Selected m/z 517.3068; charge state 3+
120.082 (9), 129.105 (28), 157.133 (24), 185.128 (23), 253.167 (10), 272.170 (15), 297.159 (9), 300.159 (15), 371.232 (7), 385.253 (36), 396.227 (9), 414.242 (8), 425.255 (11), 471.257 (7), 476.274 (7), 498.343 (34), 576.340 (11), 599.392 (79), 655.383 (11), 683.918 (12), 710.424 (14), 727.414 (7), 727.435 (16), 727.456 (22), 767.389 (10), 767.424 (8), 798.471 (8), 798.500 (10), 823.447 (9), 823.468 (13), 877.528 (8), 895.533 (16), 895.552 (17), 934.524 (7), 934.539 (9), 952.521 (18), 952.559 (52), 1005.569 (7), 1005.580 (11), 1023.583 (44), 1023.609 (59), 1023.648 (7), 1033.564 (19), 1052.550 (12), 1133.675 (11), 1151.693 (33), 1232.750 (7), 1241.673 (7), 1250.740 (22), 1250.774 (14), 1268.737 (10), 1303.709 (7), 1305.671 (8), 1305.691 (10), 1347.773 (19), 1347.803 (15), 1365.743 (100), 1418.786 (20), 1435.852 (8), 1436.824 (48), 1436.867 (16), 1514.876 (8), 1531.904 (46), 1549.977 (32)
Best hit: LADVKAGPAQTLIRP [0.99]
Modifications: none
Theoretical neutral mass: 1548.8988 Da
Intensity explained: 50%
From protein: Pro-adrenomedullin (ADM, P35318)
Neutral mass: 1548.899 Da
Order not fixed by the main ion series: R14-P15
Matched peaks:
120.082 9 none
129.105 28 none
157.133 24 a2
185.128 23 b2
253.167 10 none
272.170 15 y2
297.159 9 none
300.159 15 b3
371.232 7 none
385.253 36 y3
396.227 9 none
414.242 8 none
425.255 11 none
471.257 7 none
476.274 7 b10++
498.343 34 y4
576.340 11 y11++
599.392 79 y5
655.383 11 b7
683.918 12 none
710.424 14 y6-NH3
727.414 7 none
727.435 16 none
727.456 22 y6
767.389 10 none
767.424 8 none
798.471 8 y7
798.500 10 none
823.447 9 none
823.468 13 b9
877.528 8 y8-H2O
895.533 16 y8
895.552 17 none
934.524 7 none
934.539 9 y9-H2O
952.521 18 none
952.559 52 y9
1005.569 7 none
1005.580 11 y10-H2O
1023.583 44 y10
1023.609 59 none
1023.648 7 none
1033.564 19 none
1052.550 12 none
1133.675 11 y11-H2O
1151.693 33 y11
1232.750 7 y12-H2O
1241.673 7 none
1250.740 22 none
1250.774 14 y12
1268.737 10 none
1303.709 7 none
1305.671 8 none
1305.691 10 none
1347.773 19 y13-H2O
1347.803 15 none
1365.743 100 none
1418.786 20 y14-H2O
1435.852 8 none
1436.824 48 y14
1436.867 16 none
1514.876 8 none
1531.904 46 none
1549.977 32 none

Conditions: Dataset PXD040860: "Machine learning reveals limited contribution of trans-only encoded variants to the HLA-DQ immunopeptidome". Organism(s): Homo sapiens. The sample: run type: fraction series; strain: IHW09090; material: HLA-homozygous B lymphoblastoid cells; medium: RPMI with 15% fetal bovine serum and sodium pyruvate; extract: HLA-DQ-bound peptides (SPVL3 antibody affinity eluate); fraction: RP-HPLC fraction 20. The experiment did not involve protease digestion of the sample. The instrument in this experiment was TripleTOF 5600.